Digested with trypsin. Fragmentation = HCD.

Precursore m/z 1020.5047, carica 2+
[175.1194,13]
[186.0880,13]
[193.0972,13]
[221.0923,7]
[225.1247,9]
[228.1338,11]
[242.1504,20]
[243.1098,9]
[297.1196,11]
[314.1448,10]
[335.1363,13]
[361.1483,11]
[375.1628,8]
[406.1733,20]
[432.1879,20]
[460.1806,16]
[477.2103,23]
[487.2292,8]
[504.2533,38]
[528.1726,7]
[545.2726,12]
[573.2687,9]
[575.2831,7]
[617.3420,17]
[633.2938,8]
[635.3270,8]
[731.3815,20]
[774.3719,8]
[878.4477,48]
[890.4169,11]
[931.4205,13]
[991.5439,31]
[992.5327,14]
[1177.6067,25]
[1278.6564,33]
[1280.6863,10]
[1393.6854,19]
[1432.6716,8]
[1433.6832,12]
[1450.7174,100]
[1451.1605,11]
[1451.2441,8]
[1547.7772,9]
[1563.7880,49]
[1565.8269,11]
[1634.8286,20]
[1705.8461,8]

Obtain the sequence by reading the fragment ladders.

In neutral form, the 2+ precursor at m/z 1020.5047 has a mass of 2038.995 Da.

Start at 19.018 (water plus a proton) and follow the y series from the C-terminus:
y1 175.1194: +156.1016 = R
y? 504.2533: +329.1339 = a gap that this step does not resolve
y? 617.3420: +113.0887 = L/I
y? 731.3815: +114.0395 = N
y? 878.4477: +147.0662 = F
y? 991.5439: +113.0962 = L/I
y? 1177.6067: +186.0628 = W
y? 1278.6564: +101.0497 = T
y? 1393.6854: +115.0290 = D
y? 1450.7174: +57.0320 = G
y? 1563.7880: +113.0706 = L/I
y? 1634.8286: +71.0406 = A
From the final y ion to the full peptide (MH+): 405.17 = a gap that this step does not resolve

From a start of one proton (1.007), the b ions read from the N-terminal end:
b2 221.0923: +220.0850 = a mass that would fit G + Y
b3 335.1363: +114.0440 = N
b4 406.1733: +71.0370 = A
b5 477.2103: +71.0370 = A

These steps get as far as (220.0850 Da)NAALGDTWLFNL(329.1339 Da)R, leaving the gaps open. L stands for leucine or isoleucine, which have the same mass.

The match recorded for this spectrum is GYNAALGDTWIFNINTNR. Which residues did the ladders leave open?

220.0850: GY, 220.085 by calculation
329.1339: NTN, 329.134 by calculation
Peptide mass: 2038.986 Da (calculated).

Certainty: 0.99
Marked peaks: 1450.7174 y12, 1563.7880 y13, 878.4477 y7, 504.2533 y4, 1278.6564 y10, 991.5439 y8, 1177.6067 y9, 477.2103 b5, 1634.8286 y14, 242.1504 internal ALG, 406.1733 b4, 731.3815 y6, 1393.6854 y11, 617.3420 y5, 460.1806 b5-NH3, 335.1363 b3, 175.1194 y1, 193.0972 a2, 186.0880 internal NA, 1433.6832 y12-NH3, 228.1338 internal NI, 573.2687 b6-NH3, 487.2292 y4-NH3, 221.0923 b2